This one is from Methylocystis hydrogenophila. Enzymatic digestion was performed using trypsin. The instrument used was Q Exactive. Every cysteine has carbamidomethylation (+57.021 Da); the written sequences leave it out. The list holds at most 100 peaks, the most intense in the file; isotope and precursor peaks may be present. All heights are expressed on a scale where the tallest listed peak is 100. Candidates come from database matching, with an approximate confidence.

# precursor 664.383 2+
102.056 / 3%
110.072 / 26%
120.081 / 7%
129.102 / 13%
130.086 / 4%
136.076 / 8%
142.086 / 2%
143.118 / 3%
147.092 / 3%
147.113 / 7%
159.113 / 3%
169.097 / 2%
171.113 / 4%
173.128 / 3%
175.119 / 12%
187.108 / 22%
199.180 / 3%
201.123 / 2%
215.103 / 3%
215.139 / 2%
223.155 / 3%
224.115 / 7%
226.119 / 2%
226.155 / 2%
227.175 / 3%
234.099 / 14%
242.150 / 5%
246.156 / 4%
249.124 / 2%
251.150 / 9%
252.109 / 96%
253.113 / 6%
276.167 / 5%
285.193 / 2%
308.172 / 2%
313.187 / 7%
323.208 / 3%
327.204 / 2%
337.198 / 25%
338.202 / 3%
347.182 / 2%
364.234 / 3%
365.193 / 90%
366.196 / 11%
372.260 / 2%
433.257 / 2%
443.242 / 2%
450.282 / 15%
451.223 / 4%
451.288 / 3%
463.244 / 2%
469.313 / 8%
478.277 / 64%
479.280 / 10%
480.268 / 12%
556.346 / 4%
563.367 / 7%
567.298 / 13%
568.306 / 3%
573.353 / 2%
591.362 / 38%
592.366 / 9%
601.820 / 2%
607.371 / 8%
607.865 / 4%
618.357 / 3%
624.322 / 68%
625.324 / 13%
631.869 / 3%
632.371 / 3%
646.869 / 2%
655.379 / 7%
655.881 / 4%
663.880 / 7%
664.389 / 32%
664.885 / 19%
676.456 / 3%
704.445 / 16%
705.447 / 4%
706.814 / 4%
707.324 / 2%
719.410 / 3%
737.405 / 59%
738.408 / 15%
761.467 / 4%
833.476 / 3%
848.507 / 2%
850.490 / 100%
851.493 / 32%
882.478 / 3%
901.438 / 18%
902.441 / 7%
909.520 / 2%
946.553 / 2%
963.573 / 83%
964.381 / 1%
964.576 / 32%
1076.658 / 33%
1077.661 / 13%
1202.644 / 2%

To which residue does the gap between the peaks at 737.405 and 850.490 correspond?
Peak-to-peak difference 113.085; matches leucine or isoleucine (L/I), residue mass 113.084.

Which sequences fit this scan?
GGHLILIGSPHAR
Reliability: high

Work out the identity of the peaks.
110.072 -> H immonium; 143.118 -> internal IG-CO; 171.113 -> internal IG; 175.119 -> y1; 199.180 -> internal LI-CO; 223.155 -> internal HL-CO; 224.115 -> a3; 227.175 -> internal LI; 234.099 -> b3-H2O; 246.156 -> y2; 251.150 -> internal HL; 252.109 -> b3; 253.113 -> b3 iso1; 308.172 -> internal GHL; 337.198 -> a4; 338.202 -> a4 iso1; 347.182 -> b4-H2O; 364.234 -> internal HLI; 365.193 -> b4; 366.196 -> b4 iso1; 450.282 -> a5; 451.288 -> a5 iso1; 463.244 -> y4-NH3; 478.277 -> b5; 479.280 -> b5 iso1; 480.268 -> y4; 563.367 -> a6; 567.298 -> y5; 568.306 -> y5 iso1; 573.353 -> b6-H2O; 591.362 -> b6; 592.366 -> b6 iso1; 624.322 -> y6; 625.324 -> y6 iso1; 655.379 -> prec-H2O^2+; 655.881 -> prec-H2O^2+ iso1; 704.445 -> b7; 705.447 -> b7 iso1; 737.405 -> y7; 738.408 -> y7 iso1; 761.467 -> b8; 848.507 -> b9; 850.490 -> y8; 851.493 -> y8 iso1; 946.553 -> y9-NH3; 963.573 -> y9; 964.576 -> y9 iso1; 1076.658 -> y10; 1077.661 -> y10 iso1

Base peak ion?
mz=850.490; ion=y8; description=the last 8 residues (LIGSPHAR), charge 1+